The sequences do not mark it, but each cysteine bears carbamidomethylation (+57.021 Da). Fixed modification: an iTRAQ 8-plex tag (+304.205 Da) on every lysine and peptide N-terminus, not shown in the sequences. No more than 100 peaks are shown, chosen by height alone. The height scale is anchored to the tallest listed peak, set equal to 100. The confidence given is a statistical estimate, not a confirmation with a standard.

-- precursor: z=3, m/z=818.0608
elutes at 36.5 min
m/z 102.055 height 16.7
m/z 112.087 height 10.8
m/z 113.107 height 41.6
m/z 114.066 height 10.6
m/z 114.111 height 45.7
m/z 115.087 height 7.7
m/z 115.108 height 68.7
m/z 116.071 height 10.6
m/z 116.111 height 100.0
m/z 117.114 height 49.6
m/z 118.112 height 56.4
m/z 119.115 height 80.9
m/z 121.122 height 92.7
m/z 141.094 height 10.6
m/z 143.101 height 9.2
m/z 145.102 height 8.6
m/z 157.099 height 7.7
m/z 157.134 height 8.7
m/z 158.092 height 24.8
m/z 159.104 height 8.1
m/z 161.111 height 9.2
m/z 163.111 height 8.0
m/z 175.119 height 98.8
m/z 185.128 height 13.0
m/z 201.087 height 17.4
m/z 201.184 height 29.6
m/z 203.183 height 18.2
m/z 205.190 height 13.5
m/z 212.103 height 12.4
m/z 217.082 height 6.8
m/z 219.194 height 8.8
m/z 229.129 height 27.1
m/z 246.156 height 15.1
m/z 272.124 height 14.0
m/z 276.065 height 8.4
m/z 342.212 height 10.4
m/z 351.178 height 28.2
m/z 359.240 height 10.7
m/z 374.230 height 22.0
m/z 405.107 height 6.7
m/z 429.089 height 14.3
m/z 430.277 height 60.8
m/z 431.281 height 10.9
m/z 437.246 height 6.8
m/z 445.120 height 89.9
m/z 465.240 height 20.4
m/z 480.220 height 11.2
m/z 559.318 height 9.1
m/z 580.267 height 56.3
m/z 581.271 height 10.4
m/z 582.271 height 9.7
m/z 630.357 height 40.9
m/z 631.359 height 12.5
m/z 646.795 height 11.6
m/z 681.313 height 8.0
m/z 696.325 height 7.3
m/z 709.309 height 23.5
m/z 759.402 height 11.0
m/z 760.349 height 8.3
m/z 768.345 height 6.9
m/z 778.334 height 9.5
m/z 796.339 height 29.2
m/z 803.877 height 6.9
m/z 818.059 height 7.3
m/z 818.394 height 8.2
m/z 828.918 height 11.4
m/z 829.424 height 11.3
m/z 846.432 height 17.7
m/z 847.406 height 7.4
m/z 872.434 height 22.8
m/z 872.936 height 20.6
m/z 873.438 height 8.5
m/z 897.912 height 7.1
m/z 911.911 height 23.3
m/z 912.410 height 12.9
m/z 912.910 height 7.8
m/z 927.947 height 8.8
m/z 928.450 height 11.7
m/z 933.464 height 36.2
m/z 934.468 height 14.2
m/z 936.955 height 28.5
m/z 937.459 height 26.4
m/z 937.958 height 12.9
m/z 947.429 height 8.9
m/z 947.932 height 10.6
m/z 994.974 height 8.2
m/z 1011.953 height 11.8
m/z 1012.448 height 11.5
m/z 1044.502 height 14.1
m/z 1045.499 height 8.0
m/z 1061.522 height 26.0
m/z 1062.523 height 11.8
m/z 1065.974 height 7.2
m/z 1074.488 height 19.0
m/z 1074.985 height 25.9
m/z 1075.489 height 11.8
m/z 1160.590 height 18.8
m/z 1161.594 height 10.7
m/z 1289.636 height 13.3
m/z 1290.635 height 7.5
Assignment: CDESPNREVQSSEAEALAR
How sure: 0.99
Other candidates: none close
PTMs: only the fixed ones | Chemical formula: C91[13C]7H162N31[15N]O39S | Share of listed intensity explained: 78% | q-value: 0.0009 | Observed mass: 2451.161 Da | Order not shown by the fragments: P5-R7
Matched peaks: 116.111 = reporter ion; 175.119 = y1; 121.122 = reporter ion; 119.115 = reporter ion; 115.108 = reporter ion; 430.277 = y4; 118.112 = reporter ion; 580.267 = b2; 117.114 = reporter ion; 114.111 = reporter ion; 113.107 = reporter ion; 630.357 = y6; 933.464 = y9; 796.339 = b4; 936.955 = y17^2; 229.129 = y2-17; 937.459 = y17^2 13C; 1061.522 = y10; 158.092 = y1-17; 709.309 = b3; 911.911 = b13^2; 872.434 = y16^2; 872.936 = y16^2 13C; 465.240 = b1; 1160.590 = y11; 846.432 = y8; 201.087 = EA internal; 102.055 = imm E; 246.156 = y2; 934.468 = y9 13C; 1044.502 = y10-17; 272.124 = AEA internal; 1289.636 = y12; 185.128 = AL internal; 937.958 = y17^2 13C2; 912.410 = b13^2 13C; 631.359 = y6 13C; 212.103 = PN internal; 1062.523 = y10 13C; 1011.953 = b15^2; 928.450 = y17-17^2; 646.795 = b8^2; 1012.448 = b15^2 13C; 828.918 = y15^2; 829.424 = y15^2 13C; 759.402 = y7; 431.281 = y4 13C; 112.087 = imm R-17; 1161.594 = y11 13C; 359.240 = y3; 947.932 = b14^2 13C; 342.212 = y3-17; 581.271 = b2 13C; 778.334 = b4-18; 559.318 = y5; 947.429 = b14^2; 927.947 = y17-18^2; 157.134 = AL-28 internal; 873.438 = y16^2 13C2; 818.394 = p^3 13C; 681.313 = a3; 1045.499 = y10-17 13C; 912.910 = b13^2 13C2; 1290.635 = y12 13C; 696.325 = b9^2; 818.059 = p^3; 768.345 = a4; 803.877 = b11^2; 217.082 = ES internal; 437.246 = a1

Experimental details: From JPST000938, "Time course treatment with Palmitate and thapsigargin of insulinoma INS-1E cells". Sample source (organism): Rattus rattus. The digesting enzyme was trypsin. Mass spectrometer: LTQ Orbitrap Velos. Fragmentation method: HCD.